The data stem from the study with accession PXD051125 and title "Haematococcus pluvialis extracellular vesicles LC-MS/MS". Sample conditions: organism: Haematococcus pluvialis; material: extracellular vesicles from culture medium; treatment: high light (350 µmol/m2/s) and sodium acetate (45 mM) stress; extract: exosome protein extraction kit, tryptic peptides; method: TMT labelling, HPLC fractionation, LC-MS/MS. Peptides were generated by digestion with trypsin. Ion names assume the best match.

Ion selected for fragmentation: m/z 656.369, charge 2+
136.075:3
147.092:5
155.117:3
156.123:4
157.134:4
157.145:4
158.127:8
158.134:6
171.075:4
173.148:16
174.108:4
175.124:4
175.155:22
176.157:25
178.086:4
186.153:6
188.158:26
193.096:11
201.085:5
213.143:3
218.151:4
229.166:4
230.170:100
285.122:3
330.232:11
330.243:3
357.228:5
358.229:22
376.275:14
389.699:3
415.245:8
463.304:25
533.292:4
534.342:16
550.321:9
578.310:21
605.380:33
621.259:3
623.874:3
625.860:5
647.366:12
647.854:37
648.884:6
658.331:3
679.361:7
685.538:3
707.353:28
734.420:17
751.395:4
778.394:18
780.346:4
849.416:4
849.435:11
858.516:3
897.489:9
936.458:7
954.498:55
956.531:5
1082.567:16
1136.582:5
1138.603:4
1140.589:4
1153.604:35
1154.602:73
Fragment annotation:
376.275,y1
463.304,y2
534.342,y3
605.380,y4
734.420,y5
897.489,y6
954.498,y7
358.229,b1
415.245,b2
578.310,b3
707.353,b4
778.394,b5
849.435,b6
936.458,b7
330.232,a1
550.321,a3
679.361,a4
647.366,precursor-H2O^2+
647.854,precursor-NH3^2+
201.085,int. EA
136.075,imm. Y
230.170,intact tag
Candidates:
* (+229.16)-QGYEAASK(+229.16) (confidence 99%)
Mods: a TMT 6/10/11-plex tag on the N-terminus and a TMT 6/10/11-plex tag on K8
Formula: C52[13C]8H96N12[15N]2O18
Calculated monoisotopic mass: 1310.7236 Da
Matched intensity: 56%
Cleavages seen: 7 of 7
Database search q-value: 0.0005
Observed mass: 1310.723 Da